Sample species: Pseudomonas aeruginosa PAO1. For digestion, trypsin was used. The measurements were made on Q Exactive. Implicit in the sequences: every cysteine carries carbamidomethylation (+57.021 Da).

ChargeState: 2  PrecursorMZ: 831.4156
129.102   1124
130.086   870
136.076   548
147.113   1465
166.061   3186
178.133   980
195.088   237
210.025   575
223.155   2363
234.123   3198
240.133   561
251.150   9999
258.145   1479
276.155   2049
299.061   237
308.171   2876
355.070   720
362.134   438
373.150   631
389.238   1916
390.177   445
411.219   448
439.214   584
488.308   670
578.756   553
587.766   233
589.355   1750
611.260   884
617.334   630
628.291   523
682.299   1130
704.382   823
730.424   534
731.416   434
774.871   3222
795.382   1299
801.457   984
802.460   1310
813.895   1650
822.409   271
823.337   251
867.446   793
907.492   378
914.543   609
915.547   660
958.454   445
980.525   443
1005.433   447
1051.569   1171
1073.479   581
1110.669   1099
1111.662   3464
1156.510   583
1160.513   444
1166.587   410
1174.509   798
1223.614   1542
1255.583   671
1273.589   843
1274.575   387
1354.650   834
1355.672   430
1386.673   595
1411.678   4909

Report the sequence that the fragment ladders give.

Taking the precursor at m/z 831.4156 with its charge of 2+, we get a neutral mass of 1660.817 Da.

y ladder from the C-terminus, baseline water + proton = 19.018:
y1 147.113: +128.095 = K
y2 276.155: +129.042 = E
y3 389.238: +113.083 = L/I
y4 488.308: +99.070 = V
y5 589.355: +101.047 = T
y6 704.382: +115.027 = D
y7 867.446: +163.064 = Y
y8 980.525: +113.079 = L/I
y9 1051.569: +71.044 = A
y10 1166.587: +115.018 = D
y11 1223.614: +57.027 = G
y12 1354.650: +131.036 = M
y13 1411.678: +57.028 = G
How far from the last y ion to MH+? 250.15 = possibly H + L/I

From a start of one proton (1.007), the b ions read from the N-terminal end:
b2 251.150: +250.143 = possibly H + L/I
b3 308.171: +57.021 = G
b4 439.214: +131.043 = M
b6 611.260: +172.046 = possibly D + G
b7 682.299: +71.039 = A
b8 795.382: +113.083 = L/I
b9 958.454: +163.072 = Y
b10 1073.479: +115.025 = D
b11 1174.509: +101.030 = T
b12 1273.589: +99.080 = V
b13 1386.673: +113.084 = L/I
Spacing between the final b ion and MH+ minus water: 257.14 = possibly E + K, or R + T

Partial sequence: [250.143]GMGDALYDTVLEK. L is written for L/I.

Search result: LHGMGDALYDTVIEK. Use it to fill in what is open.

- LH: calculated 250.143, observed 250.143
Calculated mass 1660.813 Da; observed 1660.817 Da.

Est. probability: 99%
Assignments: 129.102: y1-H2O; 130.086: y1-NH3; 136.076: Y immonium; 147.113: y1; 195.088: internal HG; 223.155: a2; 251.150: b2; 258.145: y2-H2O; 276.155: y2; 308.171: b3; 389.238: y3; 411.219: a4; 439.214: b4; 488.308: y4; 578.756: b11-H2O^2; 587.766: b11^2; 589.355: y5; 611.260: b6; 628.291: b12-H2O^2; 682.299: b7; 704.382: y6; 774.871: y14^2; 795.382: b8; 822.409: p-H2O^2; 867.446: y7; 958.454: b9; 980.525: y8; 1051.569: y9; 1073.479: b10; 1156.510: b11-H2O; 1166.587: y10; 1174.509: b11; 1223.614: y11; 1255.583: b12-H2O; 1273.589: b12; 1354.650: y12; 1386.673: b13; 1411.678: y13